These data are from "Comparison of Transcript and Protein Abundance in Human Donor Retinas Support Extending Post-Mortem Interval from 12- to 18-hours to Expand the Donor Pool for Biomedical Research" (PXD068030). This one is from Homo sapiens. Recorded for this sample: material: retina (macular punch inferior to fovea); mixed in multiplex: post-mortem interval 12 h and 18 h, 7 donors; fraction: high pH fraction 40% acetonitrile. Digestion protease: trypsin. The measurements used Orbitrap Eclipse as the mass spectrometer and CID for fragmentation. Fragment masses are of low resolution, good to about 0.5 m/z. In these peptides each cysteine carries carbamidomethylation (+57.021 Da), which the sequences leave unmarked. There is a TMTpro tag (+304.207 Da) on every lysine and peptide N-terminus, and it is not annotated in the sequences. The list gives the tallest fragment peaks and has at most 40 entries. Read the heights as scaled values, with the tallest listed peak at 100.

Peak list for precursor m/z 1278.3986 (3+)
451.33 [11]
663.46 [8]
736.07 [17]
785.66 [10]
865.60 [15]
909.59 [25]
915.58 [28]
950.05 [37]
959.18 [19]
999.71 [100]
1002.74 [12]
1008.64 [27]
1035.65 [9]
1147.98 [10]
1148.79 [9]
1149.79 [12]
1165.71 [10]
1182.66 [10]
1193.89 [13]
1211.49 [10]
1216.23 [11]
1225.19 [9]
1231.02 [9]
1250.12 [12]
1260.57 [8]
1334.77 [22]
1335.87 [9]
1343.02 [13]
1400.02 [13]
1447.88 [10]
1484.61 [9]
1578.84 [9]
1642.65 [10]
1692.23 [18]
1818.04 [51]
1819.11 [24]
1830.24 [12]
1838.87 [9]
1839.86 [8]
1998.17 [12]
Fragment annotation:
451.33,y1 +K
663.46,y3 +LV
865.60,y5 +SD
1035.65,y7 +GI
1149.79,y8 +N
1334.77,y10 +GQ
1447.88,y11 +L
1818.04,y14 +PCI
909.59,y14 2+
1002.74,y16 2+ +SV
1182.66,y19 2+ +VFL
736.07,b8 2+
785.66,b9 2+ +V
1830.24,b11 +FL
915.58,b11 2+
1008.64,b13 2+ +SV
1193.89,b16 2+ +PCI
1250.12,b17 2+ +L
1343.02,b19 2+ +GQ
1400.02,b20 2+ +N
1642.65,b25 2+
1692.23,b26 2+ +V
1998.17,b13-H2O
999.71,b13-H2O 2+
950.05,y15-H2O 2+ or b12-H2O 2+
959.18,y15 2+ or b12 2+
1335.87,y10 isotope
1819.11,y14 isotope
Plausible peptides:
#1 GLYGIKDDVFLSVPCILGQNGISDLVK, probability 99%
Chemical formula: C156[13C]21H289N35[15N]6O49S
Precursor error: +2.9 ppm
Matched intensity: 84%
Bond coverage: 12 of 26
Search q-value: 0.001
Protein: L-lactate dehydrogenase A chain (LDHA, P00338)
Location: 279-305
Protein's organism: Homo sapiens
Neutral mass: 3832.174 Da